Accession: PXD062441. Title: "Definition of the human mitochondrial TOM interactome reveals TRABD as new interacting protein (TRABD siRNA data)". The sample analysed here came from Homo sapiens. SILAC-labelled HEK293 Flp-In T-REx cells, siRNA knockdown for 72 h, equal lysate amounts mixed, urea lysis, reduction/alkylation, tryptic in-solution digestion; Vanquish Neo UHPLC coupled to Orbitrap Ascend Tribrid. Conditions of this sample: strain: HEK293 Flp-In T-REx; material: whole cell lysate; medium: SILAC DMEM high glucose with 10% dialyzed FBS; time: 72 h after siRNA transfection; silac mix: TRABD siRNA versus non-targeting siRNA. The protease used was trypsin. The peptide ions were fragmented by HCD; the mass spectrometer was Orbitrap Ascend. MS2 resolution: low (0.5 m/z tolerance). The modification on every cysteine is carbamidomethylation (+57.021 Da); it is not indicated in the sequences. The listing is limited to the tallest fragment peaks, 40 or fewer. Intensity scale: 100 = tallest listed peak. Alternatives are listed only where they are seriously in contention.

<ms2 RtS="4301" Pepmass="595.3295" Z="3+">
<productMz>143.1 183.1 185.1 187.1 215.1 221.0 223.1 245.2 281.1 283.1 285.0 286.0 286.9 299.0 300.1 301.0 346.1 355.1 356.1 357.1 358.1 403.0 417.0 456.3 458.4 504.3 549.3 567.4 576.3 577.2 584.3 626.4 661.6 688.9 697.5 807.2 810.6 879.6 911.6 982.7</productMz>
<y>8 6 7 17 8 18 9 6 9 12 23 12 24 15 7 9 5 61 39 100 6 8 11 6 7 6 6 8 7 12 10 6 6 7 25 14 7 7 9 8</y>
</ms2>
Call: TLTEDEIATILQSTLK[Label:13C(6)15N(2)]
Confidence: confident, 99%
Modified residues: a heavy SILAC label on K16; Theoretical neutral mass: 1782.9706 Da; Error: -2.2 ppm; Backbone bonds with an ion: 7 of 15; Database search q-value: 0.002; Protein match: Serine/threonine-protein kinase 4 (STK4, Q13043); Position in protein: 120-135; Taxon: Homo sapiens; Residues the ladder does not order: T1-L2, T3-E4, D5-I7, Q12-K16
Peak identities: 187.1 -> a2, 215.1 -> b2, 223.1 -> b4++, 567.4 -> y5-NH3, 584.3 -> y5, 661.6 -> y12-H2O++, 697.5 -> y6, 810.6 -> y7, 911.6 -> y8, 982.7 -> y9